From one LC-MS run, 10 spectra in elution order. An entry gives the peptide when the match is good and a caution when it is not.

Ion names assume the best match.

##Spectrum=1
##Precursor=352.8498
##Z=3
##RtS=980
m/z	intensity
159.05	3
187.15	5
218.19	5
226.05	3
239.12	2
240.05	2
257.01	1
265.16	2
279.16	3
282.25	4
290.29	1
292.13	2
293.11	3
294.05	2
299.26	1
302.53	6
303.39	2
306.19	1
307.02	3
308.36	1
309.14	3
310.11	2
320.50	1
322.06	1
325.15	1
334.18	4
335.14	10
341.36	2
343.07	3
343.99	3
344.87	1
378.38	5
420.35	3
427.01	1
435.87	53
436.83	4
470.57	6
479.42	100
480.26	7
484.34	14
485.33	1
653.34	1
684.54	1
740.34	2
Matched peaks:
159.05,a2
187.15,b2
218.19,y2
378.38,y7++
420.35,b8++
435.87,y8++
479.42,y9++
Proposed sequence: VSDASHIEAK, probability 50% or VSDASHLEAK, probability 50%
I/L variants: identical fragment masses.

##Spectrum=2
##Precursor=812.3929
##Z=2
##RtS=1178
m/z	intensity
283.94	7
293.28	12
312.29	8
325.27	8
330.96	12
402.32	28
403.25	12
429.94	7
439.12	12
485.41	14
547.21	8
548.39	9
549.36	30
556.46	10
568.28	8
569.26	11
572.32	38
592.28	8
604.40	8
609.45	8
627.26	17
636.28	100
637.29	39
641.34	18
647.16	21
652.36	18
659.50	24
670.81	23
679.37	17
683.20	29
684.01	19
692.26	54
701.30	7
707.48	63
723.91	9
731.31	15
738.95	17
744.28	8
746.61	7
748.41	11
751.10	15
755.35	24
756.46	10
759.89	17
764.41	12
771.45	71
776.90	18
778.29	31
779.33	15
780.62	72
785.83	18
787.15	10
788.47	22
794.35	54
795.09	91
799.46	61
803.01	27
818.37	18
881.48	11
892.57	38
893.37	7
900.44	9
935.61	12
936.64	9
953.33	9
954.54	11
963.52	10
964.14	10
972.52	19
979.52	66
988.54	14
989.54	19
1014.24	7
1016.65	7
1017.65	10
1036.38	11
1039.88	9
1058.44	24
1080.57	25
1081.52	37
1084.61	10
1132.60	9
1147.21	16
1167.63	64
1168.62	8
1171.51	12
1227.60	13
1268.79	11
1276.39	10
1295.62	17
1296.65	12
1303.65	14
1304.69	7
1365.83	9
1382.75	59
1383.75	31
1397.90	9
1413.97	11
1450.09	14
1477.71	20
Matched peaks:
312.29,b3-NH3
402.32,y3
549.36,y4
636.28,y5
637.29,y5 iso1
692.26,y13++
707.48,y6
778.29,y7
779.33,y7 iso1
892.57,y8
893.37,y8 iso1
900.44,b9-NH3
979.52,y9
988.54,b10
1080.57,y10
1167.63,y11
1168.62,y11 iso1
1295.62,y12
1296.65,y12 iso1
1303.65,b13-H2O
1382.75,y13
1383.75,y13 iso1
Proposed sequence: LQSQSTSNAASM[Oxidation]VQR, probability 99%
Formula: C63H110N22O26S; Explained intensity: 35%

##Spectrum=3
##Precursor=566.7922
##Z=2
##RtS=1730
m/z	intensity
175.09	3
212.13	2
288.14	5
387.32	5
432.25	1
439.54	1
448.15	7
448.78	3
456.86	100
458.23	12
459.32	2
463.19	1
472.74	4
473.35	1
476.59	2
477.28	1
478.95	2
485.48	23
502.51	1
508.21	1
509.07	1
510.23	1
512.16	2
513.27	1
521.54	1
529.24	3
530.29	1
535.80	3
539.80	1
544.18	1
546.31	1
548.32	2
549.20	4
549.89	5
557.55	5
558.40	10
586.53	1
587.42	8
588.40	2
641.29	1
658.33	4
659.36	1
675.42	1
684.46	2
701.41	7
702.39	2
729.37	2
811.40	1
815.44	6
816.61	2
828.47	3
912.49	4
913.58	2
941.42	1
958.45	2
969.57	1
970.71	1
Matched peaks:
175.09,y1
288.14,y2
387.32,y3
456.86,y8++
458.23,y4
459.32,y4 iso1
485.48,y9++
529.24,b5-NH3
530.29,b5-NH3 iso1
587.42,y5
588.40,y5 iso1
658.33,b6-NH3
659.36,b6-NH3 iso1
701.41,y6
702.39,y6 iso1
815.44,y7
816.61,y7 iso1
828.47,b8-NH3
912.49,y8
913.58,y8 iso1
958.45,b9
Proposed sequence: YGPNNEAVIR, probability 99%
Formula: C49H77N15O16; Explained intensity: 71%

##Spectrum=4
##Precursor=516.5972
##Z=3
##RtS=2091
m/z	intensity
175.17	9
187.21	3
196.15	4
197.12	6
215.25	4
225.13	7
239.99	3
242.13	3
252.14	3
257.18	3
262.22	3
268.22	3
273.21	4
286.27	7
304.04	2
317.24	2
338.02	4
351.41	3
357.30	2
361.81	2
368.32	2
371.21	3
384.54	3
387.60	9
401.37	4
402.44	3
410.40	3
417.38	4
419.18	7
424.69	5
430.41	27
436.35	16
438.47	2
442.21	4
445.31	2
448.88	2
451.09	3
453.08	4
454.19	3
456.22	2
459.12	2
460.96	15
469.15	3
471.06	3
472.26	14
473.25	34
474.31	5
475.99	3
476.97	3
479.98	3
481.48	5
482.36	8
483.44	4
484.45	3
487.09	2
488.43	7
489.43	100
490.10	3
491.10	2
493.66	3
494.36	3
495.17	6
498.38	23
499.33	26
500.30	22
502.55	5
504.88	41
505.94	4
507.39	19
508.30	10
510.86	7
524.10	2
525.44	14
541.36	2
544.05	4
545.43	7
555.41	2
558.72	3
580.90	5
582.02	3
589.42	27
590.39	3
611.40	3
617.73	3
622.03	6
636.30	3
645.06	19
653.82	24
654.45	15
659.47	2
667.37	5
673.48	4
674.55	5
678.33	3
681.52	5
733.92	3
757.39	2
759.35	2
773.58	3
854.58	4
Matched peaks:
175.17,y1
242.13,b2
371.21,b3
387.60,y6++ or y9-H2O+++
417.38,y3
436.35,y10+++
460.96,y7++
499.33,b4
525.44,y8++
545.43,y4
589.42,y9++
645.06,y10-H2O++
653.82,y10++
773.58,y6
Proposed sequence: QIEQEM[Oxidation]VEKLER, probability 99%
Formula: C64H110N18O24S; Explained intensity: 24%

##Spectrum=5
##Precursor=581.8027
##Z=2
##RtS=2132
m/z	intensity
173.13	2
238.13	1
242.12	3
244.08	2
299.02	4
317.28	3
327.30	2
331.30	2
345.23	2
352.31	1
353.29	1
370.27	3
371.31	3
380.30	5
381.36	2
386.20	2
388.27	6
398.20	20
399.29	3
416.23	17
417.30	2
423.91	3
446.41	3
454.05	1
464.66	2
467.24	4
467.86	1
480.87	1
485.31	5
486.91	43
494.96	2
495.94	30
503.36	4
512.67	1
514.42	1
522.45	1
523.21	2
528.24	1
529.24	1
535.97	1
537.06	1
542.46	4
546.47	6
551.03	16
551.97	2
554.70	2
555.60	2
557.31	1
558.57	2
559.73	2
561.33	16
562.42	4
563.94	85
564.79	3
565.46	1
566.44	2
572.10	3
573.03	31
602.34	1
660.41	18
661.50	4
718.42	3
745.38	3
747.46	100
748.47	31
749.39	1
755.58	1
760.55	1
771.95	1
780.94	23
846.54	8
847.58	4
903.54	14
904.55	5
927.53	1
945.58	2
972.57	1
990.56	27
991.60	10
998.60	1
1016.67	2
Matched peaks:
242.12,b3-H2O
317.28,b4
331.30,y3
388.27,a5
398.20,b5-H2O
399.29,b5-H2O iso1
416.23,b5
417.30,b5 iso1
423.91,y8++
446.41,y4
485.31,b6-H2O
486.91,y10-H2O++
495.94,y10++
503.36,b6
546.47,y11++
561.33,y5
562.42,y5 iso1
573.03,parent-H2O++
660.41,y6
661.50,y6 iso1
747.46,y7
748.47,y7 iso1
846.54,y8
847.58,y8 iso1
903.54,y9
904.55,y9 iso1
990.56,y10
991.60,y10 iso1
Proposed sequence: ATSGVSVDDLAK, probability 99%
Formula: C48H83N13O20; Explained intensity: 66%

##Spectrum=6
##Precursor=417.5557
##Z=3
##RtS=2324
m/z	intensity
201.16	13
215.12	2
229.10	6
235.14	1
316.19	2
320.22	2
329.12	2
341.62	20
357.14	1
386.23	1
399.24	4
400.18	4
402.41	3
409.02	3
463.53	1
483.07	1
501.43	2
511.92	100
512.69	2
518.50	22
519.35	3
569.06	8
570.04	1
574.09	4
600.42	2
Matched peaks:
201.16,a2
229.10,b2
341.62,y9+++
511.92,y9++
Proposed sequence: DIPNVSEHALR, probability 85%
Formula: C53H87N17O18; Explained intensity: 66%

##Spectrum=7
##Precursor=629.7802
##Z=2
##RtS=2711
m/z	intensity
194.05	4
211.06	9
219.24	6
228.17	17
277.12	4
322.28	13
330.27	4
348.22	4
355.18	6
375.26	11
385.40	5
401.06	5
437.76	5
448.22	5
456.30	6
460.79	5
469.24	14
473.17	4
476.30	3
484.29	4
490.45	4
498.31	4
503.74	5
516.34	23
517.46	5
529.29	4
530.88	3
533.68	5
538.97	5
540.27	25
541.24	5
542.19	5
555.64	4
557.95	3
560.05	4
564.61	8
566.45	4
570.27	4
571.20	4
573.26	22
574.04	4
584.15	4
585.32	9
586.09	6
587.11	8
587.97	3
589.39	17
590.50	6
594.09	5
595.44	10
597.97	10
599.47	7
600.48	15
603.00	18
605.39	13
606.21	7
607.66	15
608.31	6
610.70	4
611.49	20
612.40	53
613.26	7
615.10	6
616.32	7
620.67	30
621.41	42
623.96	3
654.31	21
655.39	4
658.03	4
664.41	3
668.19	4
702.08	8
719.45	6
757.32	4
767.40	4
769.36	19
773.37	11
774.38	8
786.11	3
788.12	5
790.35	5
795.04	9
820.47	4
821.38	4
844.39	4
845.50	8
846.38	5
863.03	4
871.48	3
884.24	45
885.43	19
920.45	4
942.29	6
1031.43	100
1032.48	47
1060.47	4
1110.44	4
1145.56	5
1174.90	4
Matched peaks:
211.06,b2-NH3
228.17,b2
322.28,y2
375.26,b3
469.24,y3
473.17,b4-NH3
516.34,y8++
540.27,y4
541.24,y4 iso1
573.26,y9++
605.39,b5
620.67,parent-H2O++
654.31,y5
655.39,y5 iso1
719.45,b6
769.36,y6
773.37,b7-NH3
790.35,b7
884.24,y7
885.43,y7 iso1
920.45,b8-NH3
1031.43,y8
1032.48,y8 iso1
1145.56,y9
Proposed sequence: INFDDNAM[Oxidation]FR, probability 99%
Formula: C54H79N15O18S; Explained intensity: 47%

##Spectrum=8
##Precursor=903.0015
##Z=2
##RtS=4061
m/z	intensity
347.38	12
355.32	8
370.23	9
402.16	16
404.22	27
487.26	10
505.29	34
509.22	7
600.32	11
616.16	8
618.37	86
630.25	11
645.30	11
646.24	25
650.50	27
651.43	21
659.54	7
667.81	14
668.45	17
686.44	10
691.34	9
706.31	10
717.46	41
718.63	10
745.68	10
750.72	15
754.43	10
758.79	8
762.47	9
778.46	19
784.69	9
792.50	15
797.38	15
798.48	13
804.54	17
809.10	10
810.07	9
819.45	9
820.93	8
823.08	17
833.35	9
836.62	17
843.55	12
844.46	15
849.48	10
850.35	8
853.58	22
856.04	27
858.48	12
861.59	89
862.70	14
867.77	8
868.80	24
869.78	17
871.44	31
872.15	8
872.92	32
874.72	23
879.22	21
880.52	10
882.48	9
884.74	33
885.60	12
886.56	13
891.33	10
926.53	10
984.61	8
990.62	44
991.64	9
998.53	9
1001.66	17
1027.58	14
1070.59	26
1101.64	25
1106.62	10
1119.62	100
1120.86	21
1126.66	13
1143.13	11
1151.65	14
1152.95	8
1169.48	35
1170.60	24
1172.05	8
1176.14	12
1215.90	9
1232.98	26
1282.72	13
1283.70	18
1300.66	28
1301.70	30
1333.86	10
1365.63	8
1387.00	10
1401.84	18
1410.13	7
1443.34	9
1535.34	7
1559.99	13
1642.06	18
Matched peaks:
347.38,y3
404.22,y4
505.29,y5
618.37,y6
668.45,b7-H2O
686.44,b7
717.46,y7
718.63,y7 iso1
797.38,b8-H2O
804.54,y8
843.55,y9-H2O
844.46,y9-NH3
861.59,y9
862.70,y9 iso1
926.53,b9-H2O
990.62,y10
991.64,y10 iso1
1001.66,b10
1070.59,b11-H2O
1101.64,y11-H2O
1119.62,y11
1282.72,b13-H2O
1300.66,b13
1333.86,y13
1401.84,b14
Proposed sequence: AVTLSTLEEGSVLTGTVK, probability 99%
Formula: C78H137N19O29; Explained intensity: 40%

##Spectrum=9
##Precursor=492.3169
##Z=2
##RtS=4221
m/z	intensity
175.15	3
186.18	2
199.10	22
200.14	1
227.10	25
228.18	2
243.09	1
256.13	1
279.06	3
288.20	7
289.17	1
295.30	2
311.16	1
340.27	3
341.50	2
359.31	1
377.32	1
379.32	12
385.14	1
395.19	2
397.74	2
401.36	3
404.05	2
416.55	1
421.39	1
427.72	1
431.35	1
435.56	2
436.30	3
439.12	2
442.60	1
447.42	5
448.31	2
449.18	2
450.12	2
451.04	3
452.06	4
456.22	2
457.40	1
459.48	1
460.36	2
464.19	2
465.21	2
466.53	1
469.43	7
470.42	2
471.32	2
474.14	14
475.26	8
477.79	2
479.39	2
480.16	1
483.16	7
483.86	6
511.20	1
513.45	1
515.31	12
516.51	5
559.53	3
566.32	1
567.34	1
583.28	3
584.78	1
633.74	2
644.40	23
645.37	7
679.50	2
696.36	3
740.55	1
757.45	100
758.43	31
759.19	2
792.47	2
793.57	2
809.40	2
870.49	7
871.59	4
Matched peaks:
175.15,y1
199.10,a2
227.10,b2
288.20,y2
340.27,b3
379.32,y6++
401.36,y3
469.43,b4
470.42,b4 iso1
515.31,y4
583.28,b5
644.40,y5
645.37,y5 iso1
696.36,b6
757.45,y6
758.43,y6 iso1
792.47,b7-NH3
809.40,b7
870.49,y7
871.59,y7 iso1
Proposed sequence: ILLENLLR, probability 99%
Formula: C45H82N12O12; Explained intensity: 68%

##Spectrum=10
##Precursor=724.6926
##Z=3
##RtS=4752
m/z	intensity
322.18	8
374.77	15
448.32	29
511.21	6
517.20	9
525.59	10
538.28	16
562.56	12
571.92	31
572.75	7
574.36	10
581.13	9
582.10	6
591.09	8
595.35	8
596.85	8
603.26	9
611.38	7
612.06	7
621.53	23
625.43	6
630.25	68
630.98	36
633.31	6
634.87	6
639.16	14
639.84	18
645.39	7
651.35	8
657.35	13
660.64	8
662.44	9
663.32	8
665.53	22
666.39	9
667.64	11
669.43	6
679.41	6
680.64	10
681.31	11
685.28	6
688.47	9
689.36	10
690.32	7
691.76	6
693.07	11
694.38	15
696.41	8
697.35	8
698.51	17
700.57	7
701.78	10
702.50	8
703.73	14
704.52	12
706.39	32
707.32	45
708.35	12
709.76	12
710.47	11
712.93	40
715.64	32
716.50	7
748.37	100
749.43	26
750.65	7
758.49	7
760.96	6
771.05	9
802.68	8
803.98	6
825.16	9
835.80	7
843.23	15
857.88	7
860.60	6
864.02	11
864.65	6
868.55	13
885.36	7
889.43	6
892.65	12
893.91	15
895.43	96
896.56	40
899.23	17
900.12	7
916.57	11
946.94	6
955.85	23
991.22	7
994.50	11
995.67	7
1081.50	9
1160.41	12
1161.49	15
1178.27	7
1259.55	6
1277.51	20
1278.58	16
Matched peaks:
322.18,y2
374.77,y6++
448.32,y7++
511.21,b5-H2O
538.28,y4
630.25,b12-H2O++
633.31,y5-H2O
639.16,b6-H2O or b12++
651.35,y5
657.35,b6
665.53,y11++
712.93,b13++
748.37,y6
749.43,y6 iso1
758.49,y13++
843.23,b8
868.55,b16++
895.43,y7
896.56,y7 iso1
994.50,y8
995.67,y8 iso1
1081.50,y9
1259.55,b12-H2O
1277.51,b12
1278.58,b12 iso1
Proposed sequence: EDNGLQSVFTSVFPITDFR, probability 99%
Formula: C98H146N24O32; Explained intensity: 42%

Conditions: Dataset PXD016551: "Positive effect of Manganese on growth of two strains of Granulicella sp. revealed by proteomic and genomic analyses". The sample under study is from Granulicella sp. Digestion of the proteins employed trypsin. MS/MS on LTQ Orbitrap Velos, fragmentation by CID. Fragment tolerance: 0.5 m/z.